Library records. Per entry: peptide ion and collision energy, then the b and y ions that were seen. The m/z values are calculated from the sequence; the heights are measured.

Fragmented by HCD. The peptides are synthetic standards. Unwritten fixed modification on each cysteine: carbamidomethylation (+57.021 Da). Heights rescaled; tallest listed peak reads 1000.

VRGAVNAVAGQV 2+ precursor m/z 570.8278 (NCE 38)
picco 118.09 int. 59 "y1"
picco 246.14 int. 99 "y2"
picco 256.18 int. 30 "b2"
picco 299.18 int. 90 "b6^2"
picco 303.17 int. 49 "y3"
picco 313.20 int. 6 "b3"
picco 334.70 int. 269 "b7^2"
picco 374.20 int. 32 "y4"
picco 384.23 int. 117 "b8^2"
picco 384.24 int. 117 "b4"
picco 419.75 int. 15 "b9^2"
picco 448.26 int. 7 "b10^2"
picco 473.27 int. 4 "y5"
picco 483.30 int. 61 "b5"
picco 512.29 int. 10 "b11^2"
picco 597.35 int. 235 "b6"
picco 668.38 int. 1000 "b7"
picco 767.45 int. 569 "b8"
picco 838.49 int. 303 "b9"
picco 895.51 int. 256 "b10"
picco 1023.57 int. 60 "b11"

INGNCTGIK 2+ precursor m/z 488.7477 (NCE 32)
picco 147.11 int. 159 "y1"
picco 228.13 int. 146 "b2"
picco 260.20 int. 39 "y2"
picco 285.16 int. 21 "b3"
picco 317.22 int. 131 "y3"
picco 418.27 int. 105 "y4"
picco 432.21 int. 36 "y8^2"
picco 578.30 int. 176 "y5"
picco 692.34 int. 80 "y6"
picco 717.30 int. 19 "b7"
picco 749.36 int. 844 "y7"
picco 863.40 int. 1000 "y8"

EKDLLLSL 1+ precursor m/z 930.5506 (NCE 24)
picco 486.26 int. 136 "b4"
picco 599.34 int. 321 "b5"
picco 673.41 int. 115 "y6"
picco 712.42 int. 1000 "b6"
picco 799.46 int. 499 "b7"

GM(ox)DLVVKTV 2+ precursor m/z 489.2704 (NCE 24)
picco 118.09 int. 437 "y1"
picco 205.06 int. 691 "b2"
picco 219.13 int. 658 "y2"
picco 320.09 int. 744 "b3"
picco 347.23 int. 983 "y3"
picco 430.73 int. 182 "b8^2"
picco 433.18 int. 462 "b4"
picco 446.30 int. 935 "y4"
picco 460.76 int. 122 "y8^2"
picco 532.24 int. 474 "b5"
picco 545.37 int. 935 "y5"
picco 631.31 int. 493 "b6"
picco 658.45 int. 317 "y6"
picco 759.41 int. 161 "b7"
picco 773.48 int. 1000 "y7"
picco 860.45 int. 298 "b8"

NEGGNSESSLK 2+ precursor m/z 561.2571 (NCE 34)
picco 147.11 int. 271 "y1"
picco 244.09 int. 416 "b2"
picco 260.20 int. 53 "y2"
picco 301.11 int. 38 "b3"
picco 347.23 int. 130 "y3"
picco 358.14 int. 38 "b4"
picco 434.26 int. 210 "y4"
picco 563.30 int. 44 "y5"
picco 650.34 int. 199 "y6"
picco 764.38 int. 64 "y7"
picco 821.40 int. 229 "y8"
picco 878.42 int. 1000 "y9"
picco 1007.46 int. 48 "y10"

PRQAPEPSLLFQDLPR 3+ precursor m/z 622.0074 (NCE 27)
picco 175.12 int. 84 "y1"
picco 272.17 int. 191 "y2"
picco 340.18 int. 139 "b6^2"
picco 385.26 int. 149 "y3"
picco 388.21 int. 171 "y6^2"
picco 388.71 int. 147 "b7^2"
picco 432.22 int. 276 "b8^2"
picco 444.75 int. 48 "y7^2"
picco 453.26 int. 103 "b4"
picco 488.76 int. 516 "b9^2"
picco 500.28 int. 390 "y4"
picco 545.31 int. 628 "b10^2"
picco 593.33 int. 300 "y10^2"
picco 628.34 int. 501 "y5"
picco 679.35 int. 526 "b6"
picco 682.87 int. 54 "b12^2"
picco 740.38 int. 135 "b13^2"
picco 775.41 int. 1000 "y6"
picco 776.40 int. 337 "b7"
picco 796.93 int. 79 "b14^2"
picco 863.44 int. 178 "b8"
picco 888.49 int. 424 "y7"
picco 976.52 int. 278 "b9"
picco 1001.58 int. 85 "y8"
picco 1089.61 int. 178 "b10"
picco 1185.66 int. 75 "y10"

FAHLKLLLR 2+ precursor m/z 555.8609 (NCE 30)
picco 175.12 int. 172 "y1"
picco 219.11 int. 41 "b2"
picco 288.20 int. 57 "y2"
picco 356.17 int. 377 "b3"
picco 401.29 int. 52 "y3"
picco 446.81 int. 1000 "y7^2"
picco 469.26 int. 101 "b4"
picco 482.33 int. 227 "y8^2"
picco 514.37 int. 156 "y4"
picco 642.47 int. 412 "y5"
picco 710.43 int. 16 "b6"
picco 755.55 int. 396 "y6"
picco 823.52 int. 19 "b7"
picco 892.61 int. 75 "y7"

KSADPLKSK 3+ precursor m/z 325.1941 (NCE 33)
picco 147.11 int. 532 "y1"
picco 216.13 int. 342 "b2"
picco 234.14 int. 1000 "y2"
picco 286.69 int. 534 "y5^2"
picco 287.17 int. 99 "b3"
picco 362.24 int. 638 "y3"
picco 402.20 int. 466 "b4"
picco 475.32 int. 436 "y4"
picco 572.38 int. 505 "y5"
picco 687.40 int. 113 "y6"

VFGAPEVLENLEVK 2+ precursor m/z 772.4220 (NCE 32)
picco 147.11 int. 42 "y1"
picco 246.18 int. 64 "y2"
picco 247.14 int. 291 "b2"
picco 304.17 int. 1000 "b3"
picco 375.20 int. 98 "b4"
picco 422.74 int. 2 "y7^2"
picco 472.26 int. 5 "b5"
picco 488.31 int. 37 "y4"
picco 585.32 int. 360 "y10^2"
picco 601.30 int. 14 "b6"
picco 602.35 int. 100 "y5"
picco 620.84 int. 15 "y11^2"
picco 649.35 int. 2 "y12^2"
picco 700.37 int. 7 "b7"
picco 722.89 int. 5 "y13^2"
picco 731.39 int. 111 "y6"
picco 813.45 int. 4 "b8"
picco 844.48 int. 168 "y7"
picco 942.49 int. 2 "b9"
picco 943.55 int. 147 "y8"
picco 1056.54 int. 2 "b10"
picco 1072.59 int. 70 "y9"
picco 1169.62 int. 610 "b11"
picco 1169.64 int. 610 "y10"
picco 1240.68 int. 19 "y11"
picco 1297.70 int. 146 "y12"
picco 1444.77 int. 9 "y13"

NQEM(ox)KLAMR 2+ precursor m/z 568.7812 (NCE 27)
picco 175.12 int. 694 "y1"
picco 243.11 int. 1000 "b2"
picco 306.16 int. 184 "y2"
picco 372.15 int. 241 "b3"
picco 377.20 int. 548 "y3"
picco 490.28 int. 477 "y4"
picco 511.76 int. 485 "y8^2"
picco 618.38 int. 265 "y5"
picco 765.41 int. 559 "y6"
picco 894.45 int. 986 "y7"

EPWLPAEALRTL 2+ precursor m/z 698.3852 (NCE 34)
picco 132.10 int. 3 "y1"
picco 227.10 int. 24 "b2"
picco 233.15 int. 5 "y2"
picco 389.25 int. 19 "y3"
picco 413.18 int. 72 "b3"
picco 435.76 int. 99 "y8^2"
picco 492.30 int. 12 "y9^2"
picco 502.33 int. 19 "y4"
picco 526.27 int. 40 "b4"
picco 573.37 int. 65 "y5"
picco 633.86 int. 3 "y11^2"
picco 702.41 int. 57 "y6"
picco 773.45 int. 71 "y7"
picco 870.50 int. 1000 "y8"
picco 983.59 int. 74 "y9"
picco 1169.67 int. 42 "y10"

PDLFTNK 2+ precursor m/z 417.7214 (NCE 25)
picco 147.11 int. 122 "y1"
picco 213.09 int. 630 "b2"
picco 261.16 int. 165 "y2"
picco 311.68 int. 4 "y5^2"
picco 326.17 int. 247 "b3"
picco 362.20 int. 247 "y3"
picco 473.24 int. 82 "b4"
picco 509.27 int. 355 "y4"
picco 574.29 int. 34 "b5"
picco 622.36 int. 624 "y5"
picco 688.33 int. 22 "b6"
picco 737.38 int. 1000 "y6"

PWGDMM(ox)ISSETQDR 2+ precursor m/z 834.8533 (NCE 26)
picco 175.12 int. 216 "y1"
picco 284.14 int. 758 "b2"
picco 290.15 int. 60 "y2"
picco 341.16 int. 169 "b3"
picco 418.20 int. 47 "y3"
picco 456.19 int. 462 "b4"
picco 519.25 int. 215 "y4"
picco 587.23 int. 183 "b5"
picco 648.29 int. 87 "y5"
picco 693.29 int. 24 "y12^2"
picco 735.33 int. 270 "y6"
picco 786.33 int. 612 "y13^2"
picco 822.36 int. 1000 "y7"
picco 847.35 int. 269 "b7"
picco 934.38 int. 96 "b8"
picco 935.44 int. 507 "y8"
picco 1021.41 int. 20 "b9"
picco 1082.48 int. 306 "y9"
picco 1213.52 int. 282 "y10"
picco 1328.55 int. 122 "y11"
picco 1385.57 int. 711 "y12"
picco 1494.59 int. 33 "b13"
picco 1571.65 int. 30 "y13"

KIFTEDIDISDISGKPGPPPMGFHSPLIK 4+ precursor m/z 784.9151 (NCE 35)
picco 147.11 int. 528 "y1"
picco 187.14 int. 116 "y3^2"
picco 242.19 int. 147 "b2"
picco 260.20 int. 299 "y2"
picco 347.72 int. 123 "y6^2"
picco 389.25 int. 104 "b3"
picco 470.33 int. 495 "y4"
picco 538.29 int. 83 "b9^2"
picco 557.37 int. 219 "y5"
picco 563.81 int. 111 "y10^2"
picco 612.33 int. 256 "y11^2"
picco 619.34 int. 170 "b5"
picco 639.32 int. 133 "b11^2"
picco 660.86 int. 458 "y12^2"
picco 689.37 int. 170 "y13^2"
picco 694.42 int. 180 "y6"
picco 734.37 int. 479 "b6"
picco 737.90 int. 516 "y14^2"
picco 830.46 int. 221 "y16^2"
picco 841.49 int. 101 "y7"
picco 847.46 int. 233 "b7"
picco 873.97 int. 386 "y17^2"
picco 898.51 int. 239 "y8"
picco 908.97 int. 115 "b17^2"
picco 930.51 int. 211 "y18^2"
picco 962.48 int. 1000 "b8"
picco 1029.56 int. 141 "y9"
picco 1031.54 int. 285 "y20^2"
picco 1075.57 int. 272 "b9"
picco 1126.61 int. 239 "y10"
picco 1223.66 int. 212 "y11"
picco 1277.63 int. 281 "b11"
picco 1320.71 int. 155 "y12"
picco 1474.79 int. 448 "y14"